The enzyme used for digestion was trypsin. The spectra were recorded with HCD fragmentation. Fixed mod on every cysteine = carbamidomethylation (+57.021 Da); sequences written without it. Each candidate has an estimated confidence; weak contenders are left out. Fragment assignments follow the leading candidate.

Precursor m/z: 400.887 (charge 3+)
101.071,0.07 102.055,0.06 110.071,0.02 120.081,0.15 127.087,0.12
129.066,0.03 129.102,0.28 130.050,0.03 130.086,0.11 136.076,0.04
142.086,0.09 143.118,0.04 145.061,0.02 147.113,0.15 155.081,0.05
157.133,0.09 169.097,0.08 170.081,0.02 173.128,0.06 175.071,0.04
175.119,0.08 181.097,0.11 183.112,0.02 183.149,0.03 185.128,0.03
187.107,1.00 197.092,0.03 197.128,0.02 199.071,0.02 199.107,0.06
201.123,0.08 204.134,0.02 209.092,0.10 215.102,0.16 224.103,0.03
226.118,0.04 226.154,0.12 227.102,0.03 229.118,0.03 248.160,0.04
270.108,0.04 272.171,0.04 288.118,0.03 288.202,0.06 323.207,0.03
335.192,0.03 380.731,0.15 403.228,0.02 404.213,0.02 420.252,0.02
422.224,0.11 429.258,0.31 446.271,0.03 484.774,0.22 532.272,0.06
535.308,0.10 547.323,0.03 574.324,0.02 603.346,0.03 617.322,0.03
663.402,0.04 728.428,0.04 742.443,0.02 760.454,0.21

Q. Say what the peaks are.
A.
- 147.113: y1
- 248.160: y2
- 335.192: y3
- 422.224: y4
- 535.308: y5
- 663.402: y6
- 760.454: y7
- 380.731: y7++
- 429.258: y8++
- 215.102: b2
- 129.102: y1-H2O
- 130.086: y1-NH3
- 404.213: y4-H2O
- 742.443: y7-H2O
- 420.252: y8-H2O++
- 484.774: y9-H2O++
- 197.092: b2-H2O
- 187.107: a2
- 173.128: internal-IS-CO
- 175.071: internal-SS
- 183.112: internal-IS-H2O
- 199.107: internal-EP-CO
- 201.123: internal-IS
- 209.092: internal-EP-H2O
- 226.154: internal-PK
- 227.102: internal-EP
- 229.118: internal-VE
- 323.207: internal-PPK
- 102.055: imm E

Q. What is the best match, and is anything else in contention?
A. DVEPPKISSTK 0.99

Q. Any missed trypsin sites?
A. Yes; the enzyme missed 1, after K6.

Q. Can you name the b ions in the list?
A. b2.

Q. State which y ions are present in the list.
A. y1, y2, y3, y4, y5, y6, y7 and y8.